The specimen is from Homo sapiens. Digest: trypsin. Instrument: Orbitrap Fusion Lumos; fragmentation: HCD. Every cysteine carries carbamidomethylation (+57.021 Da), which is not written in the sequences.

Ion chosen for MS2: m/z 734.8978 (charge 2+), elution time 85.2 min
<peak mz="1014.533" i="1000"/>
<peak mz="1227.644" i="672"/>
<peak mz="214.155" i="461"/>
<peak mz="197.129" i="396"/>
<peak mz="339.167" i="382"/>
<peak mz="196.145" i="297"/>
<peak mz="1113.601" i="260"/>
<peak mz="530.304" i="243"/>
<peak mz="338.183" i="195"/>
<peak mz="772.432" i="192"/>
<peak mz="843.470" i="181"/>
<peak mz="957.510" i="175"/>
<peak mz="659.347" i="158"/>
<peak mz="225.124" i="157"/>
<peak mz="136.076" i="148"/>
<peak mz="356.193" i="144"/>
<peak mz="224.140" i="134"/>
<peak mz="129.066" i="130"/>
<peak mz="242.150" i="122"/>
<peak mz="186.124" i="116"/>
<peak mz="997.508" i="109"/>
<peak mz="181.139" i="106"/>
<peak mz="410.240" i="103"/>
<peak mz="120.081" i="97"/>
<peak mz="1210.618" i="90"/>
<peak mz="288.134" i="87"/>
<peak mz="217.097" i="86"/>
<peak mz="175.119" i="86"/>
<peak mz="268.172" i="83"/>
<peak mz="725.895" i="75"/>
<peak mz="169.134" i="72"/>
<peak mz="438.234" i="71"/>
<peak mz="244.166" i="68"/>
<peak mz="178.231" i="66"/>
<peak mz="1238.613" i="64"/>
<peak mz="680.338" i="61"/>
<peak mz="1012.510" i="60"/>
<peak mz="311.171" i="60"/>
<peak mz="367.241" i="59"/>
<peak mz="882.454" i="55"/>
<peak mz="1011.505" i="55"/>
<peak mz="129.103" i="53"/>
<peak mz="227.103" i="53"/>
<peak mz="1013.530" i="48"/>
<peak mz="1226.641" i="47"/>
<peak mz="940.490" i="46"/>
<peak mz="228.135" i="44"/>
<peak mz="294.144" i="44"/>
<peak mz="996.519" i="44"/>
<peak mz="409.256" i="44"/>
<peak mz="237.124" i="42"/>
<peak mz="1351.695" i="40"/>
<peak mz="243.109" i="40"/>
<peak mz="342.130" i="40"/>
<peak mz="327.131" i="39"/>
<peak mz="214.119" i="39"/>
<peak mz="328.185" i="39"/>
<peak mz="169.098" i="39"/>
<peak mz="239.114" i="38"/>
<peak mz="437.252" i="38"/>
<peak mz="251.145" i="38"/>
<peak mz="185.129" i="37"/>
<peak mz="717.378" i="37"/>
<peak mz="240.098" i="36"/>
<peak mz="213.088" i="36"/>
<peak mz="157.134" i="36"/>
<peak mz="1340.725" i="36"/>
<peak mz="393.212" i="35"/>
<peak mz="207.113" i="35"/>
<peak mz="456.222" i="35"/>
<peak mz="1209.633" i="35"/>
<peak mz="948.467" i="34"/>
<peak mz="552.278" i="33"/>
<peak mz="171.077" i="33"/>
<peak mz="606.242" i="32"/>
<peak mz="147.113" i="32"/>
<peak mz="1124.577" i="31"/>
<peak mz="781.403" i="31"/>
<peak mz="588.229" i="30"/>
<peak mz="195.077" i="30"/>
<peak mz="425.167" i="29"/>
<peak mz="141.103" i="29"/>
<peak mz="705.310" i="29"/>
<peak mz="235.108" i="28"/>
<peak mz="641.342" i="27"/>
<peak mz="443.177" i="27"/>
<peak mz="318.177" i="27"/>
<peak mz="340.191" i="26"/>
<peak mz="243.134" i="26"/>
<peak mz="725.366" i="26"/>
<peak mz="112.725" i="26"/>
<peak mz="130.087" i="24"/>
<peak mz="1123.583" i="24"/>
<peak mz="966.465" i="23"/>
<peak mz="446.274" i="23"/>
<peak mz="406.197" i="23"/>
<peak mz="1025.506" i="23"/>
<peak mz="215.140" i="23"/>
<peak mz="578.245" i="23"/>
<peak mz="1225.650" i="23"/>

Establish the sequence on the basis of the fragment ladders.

Precursor m/z 734.8978 at 2+ works out to 1467.781 Da neutral mass.

y ladder from the C-terminus, baseline water + proton = 19.018:
y1 181.139: +162.121 = R(+6.02)
y2 268.172: +87.033 = S
y3 367.241: +99.069 = V
y4 530.304: +163.063 = Y
y5 659.347: +129.043 = E
y6 772.432: +113.085 = L/I
y7 843.470: +71.038 = A
y8 957.510: +114.040 = N
y9 1014.533: +57.023 = G
y10 1113.601: +99.068 = V
y11 1227.644: +114.043 = N
y12 1340.725: +113.081 = L/I
Final y -> MH+: 128.06 = Q

For the b series, read from the N-terminus and start from a proton (1.007):
b2 242.150: +241.143 = a gap consistent with L/I + Q
b3 356.193: +114.043 = N

Matched peptide: QINVGNALEYVSR[Label:13C(6)]. Calculated mass: 1467.778 Da. The mass differences alone cannot distinguish L from I.

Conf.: confident, 99%
Assigned peaks:
181.139: y1
268.172: y2
367.241: y3
530.304: y4
659.347: y5
772.432: y6
843.470: y7
957.510: y8
1014.533: y9
1113.601: y10
1227.644: y11
1340.725: y12
242.150: b2
356.193: b3
251.145: y2-NH3
641.342: y5-H2O
940.490: y8-NH3
996.519: y9-H2O
997.508: y9-NH3
1209.633: y11-H2O
1210.618: y11-NH3
224.140: b2-H2O
225.124: b2-NH3
338.183: b3-H2O
339.167: b3-NH3
437.252: b4-H2O
438.234: b4-NH3
680.338: b7-NH3
214.155: a2
725.895: p-H2O++
157.134: internal-AL-CO
185.129: internal-AL
186.124: internal-NV-CO
214.119: internal-NV
215.140: internal-LE-CO
228.135: internal-IN
243.109: internal-GNA
243.134: internal-LE
406.197: internal-LEY
136.076: Y immonium